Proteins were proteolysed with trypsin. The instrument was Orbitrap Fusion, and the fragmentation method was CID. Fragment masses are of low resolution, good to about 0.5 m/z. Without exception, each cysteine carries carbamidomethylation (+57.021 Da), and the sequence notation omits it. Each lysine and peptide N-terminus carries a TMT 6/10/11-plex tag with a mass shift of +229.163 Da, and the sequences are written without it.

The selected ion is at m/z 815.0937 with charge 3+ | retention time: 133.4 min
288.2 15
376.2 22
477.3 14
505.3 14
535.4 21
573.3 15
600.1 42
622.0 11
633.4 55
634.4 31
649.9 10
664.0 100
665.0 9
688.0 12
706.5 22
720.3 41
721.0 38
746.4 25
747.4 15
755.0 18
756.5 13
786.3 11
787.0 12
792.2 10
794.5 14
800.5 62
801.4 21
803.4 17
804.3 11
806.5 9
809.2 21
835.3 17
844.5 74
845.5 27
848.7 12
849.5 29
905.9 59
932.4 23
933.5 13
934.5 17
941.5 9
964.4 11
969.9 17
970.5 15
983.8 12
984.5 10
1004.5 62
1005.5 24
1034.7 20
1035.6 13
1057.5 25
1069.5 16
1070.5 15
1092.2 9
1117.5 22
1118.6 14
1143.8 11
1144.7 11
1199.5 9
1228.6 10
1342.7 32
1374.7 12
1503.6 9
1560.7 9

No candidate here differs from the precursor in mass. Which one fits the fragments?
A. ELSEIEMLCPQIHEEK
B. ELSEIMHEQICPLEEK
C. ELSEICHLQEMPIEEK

Choice B (ELSEIMHEQICPLEEK). Matches among the b and y ions: 8 for A, 22 for B and 12 for C.

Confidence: 0.99
Peak assignments:
mz,ion
376.2,y1
505.3,y2
535.4,b7^2
600.1,b8^2
664.0,b9^2
688.0,y9^2
720.3,b10^2
747.4,y4
756.5,y10^2
800.5,b11^2
809.2,precursor-18^3
844.5,y5
845.5,y5 iso1
905.9,b13^2
932.4,b6
933.5,b6 iso1
969.9,b14^2
1004.5,y6
1005.5,y6 iso1
1034.7,b15^2
1069.5,b7
1117.5,y7
1118.6,y7 iso1
1228.6,y8-17
1374.7,y9